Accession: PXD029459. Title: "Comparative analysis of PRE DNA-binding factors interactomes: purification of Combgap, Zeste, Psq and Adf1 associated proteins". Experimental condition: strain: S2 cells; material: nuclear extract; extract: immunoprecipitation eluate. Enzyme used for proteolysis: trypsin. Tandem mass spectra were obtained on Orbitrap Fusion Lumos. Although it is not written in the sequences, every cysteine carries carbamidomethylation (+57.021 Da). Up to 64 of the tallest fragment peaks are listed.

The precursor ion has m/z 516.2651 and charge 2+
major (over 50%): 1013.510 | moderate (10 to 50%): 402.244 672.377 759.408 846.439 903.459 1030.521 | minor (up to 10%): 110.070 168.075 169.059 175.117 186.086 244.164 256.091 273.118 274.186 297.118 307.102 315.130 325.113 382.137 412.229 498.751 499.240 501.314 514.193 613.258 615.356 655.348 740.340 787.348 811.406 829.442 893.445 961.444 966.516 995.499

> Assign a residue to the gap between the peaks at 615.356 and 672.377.
The spacing comes out at 57.021. That corresponds to glycine (G), residue mass 57.021.

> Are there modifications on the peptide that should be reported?
Negative.

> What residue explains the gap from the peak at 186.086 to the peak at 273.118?
The interval measures 87.032 and matches serine (S), residue mass 87.032.

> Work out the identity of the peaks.
175.117: y1 +R, 274.186: y2 +V, 402.244: y3 +Q, 501.314: y4 +V, 615.356: y5 +N, 672.377: y6 +G, 759.408: y7 +S, 846.439: y8 +S, 903.459: y9 +G, 186.086: b2 +QG, 273.118: b3 +S, 655.348: y6-17, 168.075: b2-18, 169.059: b2-17, 256.091: b3-17, 514.193: b6-17, 613.258: b7-17

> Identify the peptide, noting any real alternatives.
QGSSGNVQVR
P(correct): 99%

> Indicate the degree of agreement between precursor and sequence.
Error +0.1 ppm vs. calculated m/z 516.2651.

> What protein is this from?
Translocon-associated protein subunit delta (Tapdelta, Q7KLX3), residues 89 to 98.

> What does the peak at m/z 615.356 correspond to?
m/z 615.356 is due to y5, that is, the last 5 residues (NVQVR), charge 1+.